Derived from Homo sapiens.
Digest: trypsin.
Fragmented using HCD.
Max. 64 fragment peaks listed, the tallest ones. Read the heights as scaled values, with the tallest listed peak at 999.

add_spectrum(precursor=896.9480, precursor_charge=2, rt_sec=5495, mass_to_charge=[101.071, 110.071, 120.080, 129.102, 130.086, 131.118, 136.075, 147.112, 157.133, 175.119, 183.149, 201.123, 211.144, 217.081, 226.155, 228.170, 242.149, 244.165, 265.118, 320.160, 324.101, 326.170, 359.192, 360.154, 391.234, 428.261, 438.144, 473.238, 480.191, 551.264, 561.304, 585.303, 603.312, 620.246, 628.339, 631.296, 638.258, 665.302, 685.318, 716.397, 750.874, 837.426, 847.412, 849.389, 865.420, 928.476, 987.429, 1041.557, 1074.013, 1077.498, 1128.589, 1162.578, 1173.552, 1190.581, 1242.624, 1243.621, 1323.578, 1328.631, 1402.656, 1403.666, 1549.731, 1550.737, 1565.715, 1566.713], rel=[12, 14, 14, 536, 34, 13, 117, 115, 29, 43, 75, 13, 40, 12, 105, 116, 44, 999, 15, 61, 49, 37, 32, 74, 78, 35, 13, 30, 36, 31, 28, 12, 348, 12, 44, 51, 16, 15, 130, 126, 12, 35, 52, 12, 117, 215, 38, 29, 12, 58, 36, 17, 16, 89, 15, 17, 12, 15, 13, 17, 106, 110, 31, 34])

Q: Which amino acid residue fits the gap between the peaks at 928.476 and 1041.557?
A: Observed difference: 113.081. Matching residue: leucine or isoleucine (L/I). Residue mass: 113.084.

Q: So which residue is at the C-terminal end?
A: Lysine [K].

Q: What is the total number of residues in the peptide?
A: The peptide is 15 residues long.

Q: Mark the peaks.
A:
  120.080 Imm-F
  129.102 y1-H2O
  130.086 y1-NH3
  136.075 Imm-Y
  147.112 y1
  201.123 SL internal
  211.144 b2-NH3
  226.155 y2-H2O
  228.170 b2
  244.165 y2
  324.101 YC(+57.02) internal
  326.170 LPD internal
  359.192 y3
  360.154 PFD internal
  391.234 b3
  438.144 YC(+57.02)N internal
  473.238 DIPF internal
  551.264 b4
  585.303 y5-H2O
  603.312 y5
  665.302 b5
  685.318 PDIPFD internal
  716.397 y6
  837.426 a7
  847.412 y14++
  865.420 b7
  928.476 y8
  1041.557 y9
  1077.498 b9
  1128.589 y10
  1173.552 b10-NH3
  1190.581 b10
  1242.624 y11
  1243.621 y11 isotope
  1402.656 y12
  1403.666 y12 isotope
  1549.731 b13
  1550.737 b13 isotope
  1565.715 y13
  1566.713 y13 isotope

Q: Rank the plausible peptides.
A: VKYC(+57.02)NSLPDIPFDPK
Confidence: 0.99

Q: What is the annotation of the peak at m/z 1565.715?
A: The ion y13 gives the peak at m/z 1565.715; it corresponds to the last 13 residues (YCNSLPDIPFDPK), charge 1+.

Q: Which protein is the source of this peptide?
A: RNA polymerase II-associated factor 1 homolog (PAF1, Q8N7H5), residues 33 to 47.